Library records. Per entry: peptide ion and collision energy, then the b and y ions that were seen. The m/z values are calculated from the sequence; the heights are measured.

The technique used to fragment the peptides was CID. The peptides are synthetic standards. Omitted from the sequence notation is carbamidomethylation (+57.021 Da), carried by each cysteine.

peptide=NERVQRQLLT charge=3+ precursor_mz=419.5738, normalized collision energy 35
120.066 10 y1
233.150 10 y2
379.730 90 y6²⁺
507.314 50 y8²⁺
512.786 210 b8²⁺
569.328 999 b9²⁺
571.836 20 y9²⁺

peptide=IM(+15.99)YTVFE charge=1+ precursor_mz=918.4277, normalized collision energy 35
261.127 22 b2
295.129 34 y2
394.197 213 y3
424.190 112 b3
495.245 45 y4
525.238 180 b4
624.306 999 b5
658.308 270 y5
771.375 483 b6
805.344 22 y6

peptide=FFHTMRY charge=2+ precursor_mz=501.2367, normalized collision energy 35
182.081 40 y1
267.129 160 b4²⁺
285.639 10 y4²⁺
295.144 70 b2
338.182 50 y2
354.168 999 y5²⁺
410.700 150 b6²⁺
427.703 130 y6²⁺
432.203 190 b3
469.223 100 y3
533.251 30 b4
570.270 340 y4
707.329 310 y5
820.392 20 b6
854.398 10 y6